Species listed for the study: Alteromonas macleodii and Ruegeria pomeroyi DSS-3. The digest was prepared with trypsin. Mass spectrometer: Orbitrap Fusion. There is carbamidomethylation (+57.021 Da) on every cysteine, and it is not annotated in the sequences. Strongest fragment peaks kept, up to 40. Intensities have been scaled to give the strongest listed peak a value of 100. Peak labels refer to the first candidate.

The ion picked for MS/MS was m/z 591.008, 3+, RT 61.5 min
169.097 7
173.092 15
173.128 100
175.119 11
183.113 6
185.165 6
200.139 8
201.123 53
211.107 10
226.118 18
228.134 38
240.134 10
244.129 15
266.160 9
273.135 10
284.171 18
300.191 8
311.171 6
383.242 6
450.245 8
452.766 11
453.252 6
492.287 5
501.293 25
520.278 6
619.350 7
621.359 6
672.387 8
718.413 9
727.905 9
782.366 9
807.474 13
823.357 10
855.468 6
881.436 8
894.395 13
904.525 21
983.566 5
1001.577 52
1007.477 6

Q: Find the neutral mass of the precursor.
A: 1770.002 Da, i.e. (m/z − 1.00728) × 3.

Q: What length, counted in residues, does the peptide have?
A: Residue count: 16.

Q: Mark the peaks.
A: y2 +HK 284.17; y3 +V 383.24; y7 807.47; y8 +P 904.53; y8++ 452.77; y9 +P 1001.58; y9++ 501.29; y12++ +VDK 672.39; b2 +SI 201.12; b3 +V 300.19; y2-H2O 266.16; y9-H2O 983.57; y9-H2O++ 492.29; y13-NH3++ 727.91; b2-H2O 183.11; a2 173.13; internal VQ-CO 200.14; internal VQ 228.13; internal DK 244.13; internal PPPEV 520.28; internal PPEVVV 621.36

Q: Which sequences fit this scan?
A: SIVQVDKPPPEVVVHK
Match probability: 99%
Likely interfering peptide: TALAEEDAGFR [z=2] - b2 173.09; y1 175.12; y4 450.25; y7 823.36; y8 894.40; y9 1007.48